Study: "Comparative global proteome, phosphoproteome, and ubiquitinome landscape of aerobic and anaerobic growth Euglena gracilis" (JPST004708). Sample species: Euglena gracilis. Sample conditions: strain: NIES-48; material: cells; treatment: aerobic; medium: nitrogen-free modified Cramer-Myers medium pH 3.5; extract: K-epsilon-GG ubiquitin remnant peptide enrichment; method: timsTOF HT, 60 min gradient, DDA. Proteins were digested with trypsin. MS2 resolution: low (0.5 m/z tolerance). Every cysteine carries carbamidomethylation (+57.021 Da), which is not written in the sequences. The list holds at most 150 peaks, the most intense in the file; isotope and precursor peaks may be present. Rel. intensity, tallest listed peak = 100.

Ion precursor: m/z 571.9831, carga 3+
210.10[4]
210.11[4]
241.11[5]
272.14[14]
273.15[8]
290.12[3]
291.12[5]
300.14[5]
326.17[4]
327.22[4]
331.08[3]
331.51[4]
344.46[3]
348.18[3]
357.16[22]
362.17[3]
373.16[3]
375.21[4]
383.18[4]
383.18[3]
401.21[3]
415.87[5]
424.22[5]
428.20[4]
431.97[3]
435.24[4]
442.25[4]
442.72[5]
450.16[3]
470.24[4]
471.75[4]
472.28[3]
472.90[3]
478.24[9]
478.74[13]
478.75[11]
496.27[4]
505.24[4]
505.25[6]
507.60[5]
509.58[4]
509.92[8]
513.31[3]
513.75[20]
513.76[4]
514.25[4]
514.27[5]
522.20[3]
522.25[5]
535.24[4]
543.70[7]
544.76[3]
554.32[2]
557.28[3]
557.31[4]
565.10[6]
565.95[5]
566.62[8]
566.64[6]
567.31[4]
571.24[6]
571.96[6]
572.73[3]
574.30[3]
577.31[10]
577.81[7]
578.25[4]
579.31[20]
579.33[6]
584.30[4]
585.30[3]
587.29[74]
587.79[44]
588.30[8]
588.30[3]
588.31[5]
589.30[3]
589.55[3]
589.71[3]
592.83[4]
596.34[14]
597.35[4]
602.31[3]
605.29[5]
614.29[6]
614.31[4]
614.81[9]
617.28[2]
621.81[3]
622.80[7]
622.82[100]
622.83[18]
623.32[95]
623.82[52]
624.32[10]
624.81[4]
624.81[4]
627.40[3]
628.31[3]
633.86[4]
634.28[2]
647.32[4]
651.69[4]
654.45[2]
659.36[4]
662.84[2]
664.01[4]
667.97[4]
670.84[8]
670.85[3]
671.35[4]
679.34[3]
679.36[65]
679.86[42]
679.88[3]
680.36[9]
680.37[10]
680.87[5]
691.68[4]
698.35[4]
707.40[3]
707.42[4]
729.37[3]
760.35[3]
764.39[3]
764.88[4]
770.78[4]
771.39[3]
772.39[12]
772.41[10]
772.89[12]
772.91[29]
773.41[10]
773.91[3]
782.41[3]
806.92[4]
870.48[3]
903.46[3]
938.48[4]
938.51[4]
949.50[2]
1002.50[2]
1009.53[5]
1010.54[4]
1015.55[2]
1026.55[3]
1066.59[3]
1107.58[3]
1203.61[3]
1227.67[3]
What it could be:
* GIWIAFAACKPRPAR (prob. 0.99)
Modified residues: only the fixed ones | Theoretical neutral mass: 1712.9297 Da | Explained intensity: 30% | Bond coverage: 7 of 14 | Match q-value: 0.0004 | Protein match: Polypyrimidine tract-binding protein 1/2 (PTBP-A, A0AA51UAN1) | Position in protein: 484-498 | Neutral mass: 1712.927 Da | Residues whose order the peaks leave open: G1-I2, A8-K10, P11-R15
Matched peaks:
622.82 → y11²⁺
587.29 → y10²⁺
679.36 → y12²⁺
772.91 → y13²⁺
357.16 → b3
513.75 → y9²⁺
579.31 → y5-NH3
596.34 → y5
478.74 → y8²⁺
470.24 → b4
597.35 → y5 iso1
1026.55 → y9